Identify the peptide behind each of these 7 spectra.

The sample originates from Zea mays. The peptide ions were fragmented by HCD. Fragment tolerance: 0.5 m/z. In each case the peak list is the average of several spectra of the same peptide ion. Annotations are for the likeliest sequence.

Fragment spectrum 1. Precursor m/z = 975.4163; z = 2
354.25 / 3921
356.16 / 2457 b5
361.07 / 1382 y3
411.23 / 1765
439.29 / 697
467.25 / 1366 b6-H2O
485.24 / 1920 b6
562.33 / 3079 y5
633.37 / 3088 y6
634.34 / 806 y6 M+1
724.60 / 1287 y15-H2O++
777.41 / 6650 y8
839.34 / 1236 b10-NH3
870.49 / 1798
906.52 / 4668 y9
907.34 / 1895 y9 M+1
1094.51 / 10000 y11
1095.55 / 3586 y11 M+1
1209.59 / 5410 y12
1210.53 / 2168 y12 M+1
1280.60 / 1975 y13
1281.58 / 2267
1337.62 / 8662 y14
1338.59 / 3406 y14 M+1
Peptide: GGGAIEQGADGMEGSASNADR
Chance of being right: 0.99
Competing matches: -

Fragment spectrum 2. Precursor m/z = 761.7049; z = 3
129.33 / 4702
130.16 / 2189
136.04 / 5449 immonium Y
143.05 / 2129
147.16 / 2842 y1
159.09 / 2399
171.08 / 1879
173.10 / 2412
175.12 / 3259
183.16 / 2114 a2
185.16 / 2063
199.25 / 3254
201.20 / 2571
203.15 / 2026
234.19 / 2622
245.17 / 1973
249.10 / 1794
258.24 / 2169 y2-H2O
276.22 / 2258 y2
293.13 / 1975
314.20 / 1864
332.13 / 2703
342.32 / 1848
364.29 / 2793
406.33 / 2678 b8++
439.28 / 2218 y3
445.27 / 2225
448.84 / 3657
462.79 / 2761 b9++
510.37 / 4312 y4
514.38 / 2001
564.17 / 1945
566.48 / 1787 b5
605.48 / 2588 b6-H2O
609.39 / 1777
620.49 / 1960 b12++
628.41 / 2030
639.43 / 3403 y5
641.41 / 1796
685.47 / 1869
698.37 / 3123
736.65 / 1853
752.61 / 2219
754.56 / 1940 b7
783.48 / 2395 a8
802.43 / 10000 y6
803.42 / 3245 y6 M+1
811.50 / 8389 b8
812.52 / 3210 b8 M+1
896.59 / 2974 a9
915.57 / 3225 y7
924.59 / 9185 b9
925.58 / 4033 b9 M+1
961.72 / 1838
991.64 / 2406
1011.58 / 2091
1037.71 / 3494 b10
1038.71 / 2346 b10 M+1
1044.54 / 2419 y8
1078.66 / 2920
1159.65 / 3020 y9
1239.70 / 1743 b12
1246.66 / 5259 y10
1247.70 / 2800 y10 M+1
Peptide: IPFAHGMGLISDEIYEAYEK
Chance of being right: 0.99
Competing matches: -

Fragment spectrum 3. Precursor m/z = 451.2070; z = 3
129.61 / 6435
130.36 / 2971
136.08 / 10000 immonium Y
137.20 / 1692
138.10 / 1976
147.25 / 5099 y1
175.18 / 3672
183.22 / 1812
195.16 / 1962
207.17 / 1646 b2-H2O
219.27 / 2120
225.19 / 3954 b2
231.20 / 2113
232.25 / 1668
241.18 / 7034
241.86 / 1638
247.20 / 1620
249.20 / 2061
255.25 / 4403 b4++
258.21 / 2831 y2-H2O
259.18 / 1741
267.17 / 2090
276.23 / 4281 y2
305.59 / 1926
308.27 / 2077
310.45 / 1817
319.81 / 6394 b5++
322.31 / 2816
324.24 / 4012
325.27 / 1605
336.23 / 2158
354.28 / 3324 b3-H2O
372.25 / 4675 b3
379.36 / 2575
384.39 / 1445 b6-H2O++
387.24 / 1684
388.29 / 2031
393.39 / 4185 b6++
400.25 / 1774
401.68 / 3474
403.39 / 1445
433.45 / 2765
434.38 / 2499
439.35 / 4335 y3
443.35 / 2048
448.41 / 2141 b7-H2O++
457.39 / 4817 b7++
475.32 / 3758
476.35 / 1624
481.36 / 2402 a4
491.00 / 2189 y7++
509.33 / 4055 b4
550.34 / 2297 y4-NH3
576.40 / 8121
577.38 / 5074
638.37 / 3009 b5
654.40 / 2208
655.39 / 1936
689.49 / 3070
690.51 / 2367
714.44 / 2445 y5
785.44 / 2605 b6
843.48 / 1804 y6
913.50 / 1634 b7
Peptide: HSFHEFQYEK
Chance of being right: 0.99
Competing matches: -

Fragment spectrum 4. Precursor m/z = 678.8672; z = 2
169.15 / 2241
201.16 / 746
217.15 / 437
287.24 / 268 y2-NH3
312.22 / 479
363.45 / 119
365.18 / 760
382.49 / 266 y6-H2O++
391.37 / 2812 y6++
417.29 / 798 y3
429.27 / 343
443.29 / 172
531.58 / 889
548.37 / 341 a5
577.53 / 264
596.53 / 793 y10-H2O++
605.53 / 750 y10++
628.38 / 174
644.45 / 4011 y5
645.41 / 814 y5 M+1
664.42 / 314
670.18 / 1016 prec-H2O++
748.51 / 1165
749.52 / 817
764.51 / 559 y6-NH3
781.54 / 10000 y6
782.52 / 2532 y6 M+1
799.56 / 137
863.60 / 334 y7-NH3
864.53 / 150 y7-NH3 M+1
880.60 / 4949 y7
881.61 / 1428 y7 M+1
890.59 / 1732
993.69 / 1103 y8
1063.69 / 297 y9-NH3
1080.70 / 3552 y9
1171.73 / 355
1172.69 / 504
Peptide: FESLVHNLIER
Chance of being right: 0.99
Competing matches: -

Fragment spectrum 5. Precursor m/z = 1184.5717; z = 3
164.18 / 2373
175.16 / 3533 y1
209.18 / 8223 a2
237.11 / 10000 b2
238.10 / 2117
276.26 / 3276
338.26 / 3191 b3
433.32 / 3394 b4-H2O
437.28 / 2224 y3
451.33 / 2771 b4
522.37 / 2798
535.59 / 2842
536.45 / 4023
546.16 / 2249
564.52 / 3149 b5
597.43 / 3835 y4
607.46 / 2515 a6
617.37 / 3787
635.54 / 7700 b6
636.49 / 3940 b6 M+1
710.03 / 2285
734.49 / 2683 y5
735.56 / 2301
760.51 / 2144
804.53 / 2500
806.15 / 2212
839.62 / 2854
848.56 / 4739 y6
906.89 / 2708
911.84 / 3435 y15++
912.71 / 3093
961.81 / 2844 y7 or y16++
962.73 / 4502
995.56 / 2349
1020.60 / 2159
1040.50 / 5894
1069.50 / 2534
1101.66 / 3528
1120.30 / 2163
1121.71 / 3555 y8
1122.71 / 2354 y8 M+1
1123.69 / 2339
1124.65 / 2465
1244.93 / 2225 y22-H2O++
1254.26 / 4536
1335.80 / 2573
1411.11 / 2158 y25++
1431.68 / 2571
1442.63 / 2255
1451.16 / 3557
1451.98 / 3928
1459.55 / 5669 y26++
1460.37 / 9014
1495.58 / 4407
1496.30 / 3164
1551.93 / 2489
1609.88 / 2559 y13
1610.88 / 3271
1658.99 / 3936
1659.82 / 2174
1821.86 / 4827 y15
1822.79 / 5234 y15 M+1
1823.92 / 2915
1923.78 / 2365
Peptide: HVTILAPLNSPNTDGVTPDSSTNVC(cam)INHC(cam)YVR
Chance of being right: 0.90
Competing matches: -

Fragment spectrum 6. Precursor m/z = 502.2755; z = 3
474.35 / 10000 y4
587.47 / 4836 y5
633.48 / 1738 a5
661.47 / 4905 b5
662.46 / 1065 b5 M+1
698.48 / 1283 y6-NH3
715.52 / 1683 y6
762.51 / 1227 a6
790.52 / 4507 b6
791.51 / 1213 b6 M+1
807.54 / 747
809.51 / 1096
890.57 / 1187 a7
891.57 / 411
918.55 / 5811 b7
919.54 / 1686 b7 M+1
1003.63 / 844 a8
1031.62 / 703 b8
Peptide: IRDLYEQIVAER
Chance of being right: 0.90
Competing matches: -

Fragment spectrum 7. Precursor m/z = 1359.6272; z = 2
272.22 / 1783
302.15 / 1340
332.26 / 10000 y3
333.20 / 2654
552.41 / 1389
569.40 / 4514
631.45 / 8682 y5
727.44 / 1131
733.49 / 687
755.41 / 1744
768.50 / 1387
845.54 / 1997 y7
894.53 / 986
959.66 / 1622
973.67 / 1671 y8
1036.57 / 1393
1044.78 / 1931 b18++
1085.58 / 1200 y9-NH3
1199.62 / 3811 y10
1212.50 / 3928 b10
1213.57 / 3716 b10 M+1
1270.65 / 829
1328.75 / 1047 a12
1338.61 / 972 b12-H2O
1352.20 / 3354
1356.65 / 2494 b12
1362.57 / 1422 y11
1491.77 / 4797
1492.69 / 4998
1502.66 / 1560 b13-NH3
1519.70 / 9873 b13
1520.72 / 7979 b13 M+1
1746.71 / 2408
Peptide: GGRPEFYFEEGSYPEQVDWIGQK
Chance of being right: 0.90
Competing matches: -